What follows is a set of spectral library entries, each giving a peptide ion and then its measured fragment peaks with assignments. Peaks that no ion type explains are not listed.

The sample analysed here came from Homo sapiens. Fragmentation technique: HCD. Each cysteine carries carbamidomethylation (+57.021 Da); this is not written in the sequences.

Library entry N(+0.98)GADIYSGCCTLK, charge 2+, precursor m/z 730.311
129.102 [168] "y1-H2O+"
130.086 [74] "y1-NH3+"
136.076 [65] "imm. Y"
145.061 [68] "a2+"
147.113 [213] "y1+"
173.056 [242] "b2+"
187.071 [39] "internal AD"
201.124 [140] "internal DI-CO"
216.098 [79] "a3+"
229.119 [54] "internal DI"
244.092 [218] "b3+"
260.197 [262] "y2+"
300.154 [34] "internal ADI"
341.109 [210] "b4-H2O+"
359.119 [723] "b4+"
361.244 [41] "y3+"
444.209 [212] "a5+"
454.192 [40] "b5-H2O+"
472.203 [166] "b5+"
521.278 [71] "y4+"
681.304 [53] "y5+"
738.327 [245] "y6+"
825.359 [650] "y7+"
970.407 [47] "y8-H2O+"
988.422 [1000] "y8+"
1101.508 [173] "y9+"
1216.535 [136] "y10+"
Reliability: confident

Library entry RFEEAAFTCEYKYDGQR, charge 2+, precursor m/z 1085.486
112.087 [53] "imm. R-NH3"
120.081 [60] "imm. F"
157.108 [46] "y1-H2O+"
175.119 [224] "y1+"
360.198 [1000] "y3+"
433.219 [103] "b3+"
475.219 [23] "y4+"
545.233 [24] "b4-NH3+"
562.260 [124] "b4+"
633.298 [23] "b5+"
638.294 [24] "y5+"
704.341 [24] "b6+"
851.406 [53] "b7+"
905.906 [18] "b14++"
929.442 [72] "y7+"
934.437 [19] "b8-H2O+"
952.460 [26] "b8+"
1040.474 [49] "y8-H2O+"
1076.484 [140] "p-H2O++"
1076.971 [499] "p-NH3++"
1241.525 [81] "b10+"
1793.753 [22] "b14-NH3+"
1810.781 [250] "b14+"
Reliability: confident